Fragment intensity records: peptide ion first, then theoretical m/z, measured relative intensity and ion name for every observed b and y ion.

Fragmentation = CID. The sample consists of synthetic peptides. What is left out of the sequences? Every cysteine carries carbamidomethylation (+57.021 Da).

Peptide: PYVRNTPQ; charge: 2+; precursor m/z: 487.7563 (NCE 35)
Peak: 147.076, Intensity: 0.08 y(1)
Peak: 244.129, Intensity: 0.84 y(2)
Peak: 258.650, Intensity: 0.02 b(4)++
Peak: 261.123, Intensity: 0.40 b(2)
Peak: 345.177, Intensity: 0.08 y(3)
Peak: 360.192, Intensity: 0.09 b(3)
Peak: 366.195, Intensity: 0.11 b(6)++
Peak: 414.722, Intensity: 0.32 b(7)++
Peak: 439.230, Intensity: 0.10 y(7)++
Peak: 459.220, Intensity: 0.12 y(4)
Peak: 516.293, Intensity: 0.06 b(4)
Peak: 615.321, Intensity: 0.22 y(5)
Peak: 630.336, Intensity: 0.12 b(5)
Peak: 714.389, Intensity: 1.00 y(6)
Peak: 731.383, Intensity: 0.87 b(6)
Peak: 828.436, Intensity: 0.04 b(7)
Peak: 877.453, Intensity: 0.18 y(7)

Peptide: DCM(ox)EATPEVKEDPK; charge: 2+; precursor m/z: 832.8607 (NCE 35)
Peak: 244.166, Intensity: 0.15 y(2)
Peak: 359.193, Intensity: 0.01 y(3)
Peak: 423.100, Intensity: 0.01 b(3)
Peak: 488.235, Intensity: 0.02 y(4)
Peak: 552.143, Intensity: 0.02 b(4)
Peak: 616.330, Intensity: 0.05 y(5)
Peak: 623.180, Intensity: 0.03 b(5)
Peak: 695.332, Intensity: 0.03 y(12)++
Peak: 715.398, Intensity: 0.04 y(6)
Peak: 724.228, Intensity: 0.07 b(6)
Peak: 759.808, Intensity: 0.01 b(13)++
Peak: 775.347, Intensity: 0.14 y(13)++
Peak: 941.494, Intensity: 0.25 y(8)
Peak: 1042.542, Intensity: 0.10 y(9)
Peak: 1049.391, Intensity: 0.02 b(9)
Peak: 1113.579, Intensity: 0.05 y(10)
Peak: 1242.621, Intensity: 0.04 y(11)
Peak: 1306.529, Intensity: 0.05 b(11)
Peak: 1421.556, Intensity: 1.00 b(12)

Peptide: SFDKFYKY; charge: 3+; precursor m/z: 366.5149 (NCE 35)
Peak: 182.081, Intensity: 0.04 y(1)
Peak: 235.108, Intensity: 0.09 b(2)
Peak: 310.176, Intensity: 0.03 y(2)
Peak: 350.135, Intensity: 0.01 b(3)
Peak: 374.705, Intensity: 0.04 y(5)++
Peak: 432.219, Intensity: 1.00 y(6)++
Peak: 458.732, Intensity: 0.01 b(7)++
Peak: 473.239, Intensity: 0.04 y(3)
Peak: 505.753, Intensity: 0.27 y(7)++
Peak: 620.308, Intensity: 0.02 y(4)

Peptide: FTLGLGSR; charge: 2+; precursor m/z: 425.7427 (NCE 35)
Peak: 249.123, Intensity: 0.44 b(2)
Peak: 262.151, Intensity: 0.03 y(2)
Peak: 301.685, Intensity: 0.09 y(6)++
Peak: 319.172, Intensity: 0.40 y(3)
Peak: 352.208, Intensity: 0.01 y(7)++
Peak: 362.207, Intensity: 0.02 b(3)
Peak: 419.229, Intensity: 0.04 b(4)
Peak: 432.257, Intensity: 0.09 y(4)
Peak: 489.278, Intensity: 0.46 y(5)
Peak: 532.313, Intensity: 0.15 b(5)
Peak: 589.334, Intensity: 0.02 b(6)
Peak: 602.362, Intensity: 1.00 y(6)
Peak: 703.410, Intensity: 0.06 y(7)

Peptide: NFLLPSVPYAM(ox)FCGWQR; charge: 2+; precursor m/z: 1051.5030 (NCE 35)
Peak: 375.203, Intensity: 0.26 b(3)
Peak: 488.287, Intensity: 0.14 b(4)
Peak: 489.257, Intensity: 0.03 y(3)
Peak: 546.278, Intensity: 0.02 y(4)
Peak: 585.340, Intensity: 0.01 b(5)
Peak: 617.760, Intensity: 0.01 y(9)++
Peak: 666.287, Intensity: 0.05 y(10)++
Peak: 672.372, Intensity: 0.01 b(6)
Peak: 706.309, Intensity: 0.03 y(5)
Peak: 771.440, Intensity: 0.12 b(7)
Peak: 807.863, Intensity: 0.39 y(13)++
Peak: 853.377, Intensity: 0.05 y(6)
Peak: 864.405, Intensity: 0.16 y(14)++
Peak: 868.493, Intensity: 0.02 b(8)
Peak: 920.947, Intensity: 0.06 y(15)++
Peak: 994.482, Intensity: 0.03 y(16)++
Peak: 1000.413, Intensity: 0.04 y(7)
Peak: 1031.556, Intensity: 0.02 b(9)
Peak: 1071.450, Intensity: 0.04 y(8)
Peak: 1102.593, Intensity: 0.02 b(10)
Peak: 1234.513, Intensity: 0.02 y(9)
Peak: 1249.629, Intensity: 0.02 b(11)
Peak: 1331.566, Intensity: 1.00 y(10)
Peak: 1430.634, Intensity: 0.07 y(11)
Peak: 1517.666, Intensity: 0.03 y(12)
Peak: 1556.728, Intensity: 0.01 b(13)
Peak: 1614.719, Intensity: 0.94 y(13)
Peak: 1727.803, Intensity: 0.05 y(14)
Peak: 1799.828, Intensity: 0.01 b(15)
Peak: 1927.887, Intensity: 0.02 b(16)

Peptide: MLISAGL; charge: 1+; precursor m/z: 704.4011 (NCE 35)
Peak: 245.132, Intensity: 0.09 b(2)
Peak: 260.160, Intensity: 0.03 y(3)
Peak: 347.193, Intensity: 0.30 y(4)
Peak: 358.216, Intensity: 0.14 b(3)
Peak: 445.248, Intensity: 0.20 b(4)
Peak: 460.277, Intensity: 0.41 y(5)
Peak: 516.285, Intensity: 1.00 b(5)
Peak: 573.307, Intensity: 0.61 b(6)

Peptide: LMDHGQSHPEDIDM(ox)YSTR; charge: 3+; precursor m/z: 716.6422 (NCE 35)
Peak: 245.132, Intensity: 0.02 b(2)
Peak: 385.169, Intensity: 0.02 b(7)++
Peak: 394.666, Intensity: 0.02 y(6)++
Peak: 453.698, Intensity: 0.09 b(8)++
Peak: 497.218, Intensity: 0.07 b(4)
Peak: 502.224, Intensity: 0.04 b(9)++
Peak: 526.262, Intensity: 0.07 y(4)
Peak: 566.746, Intensity: 0.16 b(10)++
Peak: 573.243, Intensity: 0.22 y(9)++
Peak: 621.769, Intensity: 1.00 y(10)++
Peak: 624.259, Intensity: 0.20 b(11)++
Peak: 673.297, Intensity: 0.29 y(5)
Peak: 680.801, Intensity: 0.18 b(12)++
Peak: 682.298, Intensity: 0.13 b(6)
Peak: 690.298, Intensity: 0.09 y(11)++
Peak: 738.315, Intensity: 0.11 b(13)++
Peak: 769.330, Intensity: 0.07 b(7)
Peak: 788.324, Intensity: 0.16 y(6)
Peak: 811.832, Intensity: 0.02 b(14)++
Peak: 826.354, Intensity: 0.24 y(14)++
Peak: 894.884, Intensity: 0.22 y(15)++
Peak: 901.408, Intensity: 0.11 y(7)
Peak: 906.389, Intensity: 0.51 b(8)
Peak: 936.880, Intensity: 0.04 b(16)++
Peak: 952.397, Intensity: 0.38 y(16)++
Peak: 1016.435, Intensity: 0.18 y(8)
Peak: 1017.918, Intensity: 0.09 y(17)++
Peak: 1145.478, Intensity: 0.09 y(9)
Peak: 1242.531, Intensity: 0.16 y(10)

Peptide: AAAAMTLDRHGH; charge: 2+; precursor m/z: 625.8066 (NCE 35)
Peak: 213.098, Intensity: 0.17 y(2)
Peak: 214.119, Intensity: 0.14 b(3)
Peak: 285.156, Intensity: 0.19 b(4)
Peak: 350.157, Intensity: 0.13 y(3)
Peak: 416.196, Intensity: 0.15 b(5)
Peak: 418.212, Intensity: 0.04 y(7)++
Peak: 483.732, Intensity: 0.23 y(8)++
Peak: 506.258, Intensity: 1.00 y(4)
Peak: 517.244, Intensity: 0.12 b(6)
Peak: 519.761, Intensity: 0.50 b(10)++
Peak: 548.272, Intensity: 0.43 b(11)++
Peak: 554.769, Intensity: 0.72 y(10)++
Peak: 590.288, Intensity: 0.20 y(11)++
Peak: 621.285, Intensity: 0.05 y(5)
Peak: 734.369, Intensity: 0.46 y(6)
Peak: 745.355, Intensity: 0.33 b(8)
Peak: 835.417, Intensity: 0.83 y(7)
Peak: 901.456, Intensity: 0.35 b(9)
Peak: 966.457, Intensity: 0.42 y(8)
Peak: 1037.495, Intensity: 0.08 y(9)
Peak: 1038.515, Intensity: 0.63 b(10)
Peak: 1095.536, Intensity: 0.64 b(11)